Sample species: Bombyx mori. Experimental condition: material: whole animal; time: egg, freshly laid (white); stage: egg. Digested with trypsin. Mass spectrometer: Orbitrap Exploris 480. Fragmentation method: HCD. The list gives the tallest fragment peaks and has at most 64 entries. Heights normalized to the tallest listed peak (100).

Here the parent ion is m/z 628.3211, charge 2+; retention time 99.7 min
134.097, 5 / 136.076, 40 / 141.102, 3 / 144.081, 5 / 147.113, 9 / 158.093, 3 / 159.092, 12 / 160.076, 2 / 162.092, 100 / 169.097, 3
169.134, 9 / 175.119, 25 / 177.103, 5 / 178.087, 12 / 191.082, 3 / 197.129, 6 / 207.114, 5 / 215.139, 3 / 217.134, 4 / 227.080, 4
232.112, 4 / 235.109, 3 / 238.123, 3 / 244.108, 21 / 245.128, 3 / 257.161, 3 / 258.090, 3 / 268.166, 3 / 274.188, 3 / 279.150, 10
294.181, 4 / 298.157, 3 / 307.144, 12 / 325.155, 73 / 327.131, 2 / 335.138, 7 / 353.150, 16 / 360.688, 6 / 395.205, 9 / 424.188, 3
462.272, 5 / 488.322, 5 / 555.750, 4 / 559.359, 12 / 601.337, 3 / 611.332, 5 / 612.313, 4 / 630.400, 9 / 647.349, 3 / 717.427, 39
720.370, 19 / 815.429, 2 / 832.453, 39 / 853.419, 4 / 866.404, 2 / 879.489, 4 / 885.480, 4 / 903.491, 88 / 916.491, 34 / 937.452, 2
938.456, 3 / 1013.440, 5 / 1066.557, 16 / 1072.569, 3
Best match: (ac)-FYADSAATLVR
Estimated probability: 0.80
Identified fragments: [(136.076, "imm. Y"), (158.093, "y1-NH3"), (162.092, "a1"), (175.119, "y1"), (197.129, "TL-H2O internal"), (207.114, "YA-CO internal"), (215.139, "TL internal"), (235.109, "YA internal"), (257.161, "y2-NH3"), (274.188, "y2"), (325.155, "a2"), (335.138, "b2-H2O"), (353.150, "b2"), (424.188, "b3"), (488.322, "y4"), (559.359, "y5"), (630.400, "y6"), (717.427, "y7"), (815.429, "y8-NH3"), (832.453, "y8"), (885.480, "y9-H2O"), (903.491, "y9"), (1066.557, "y10")]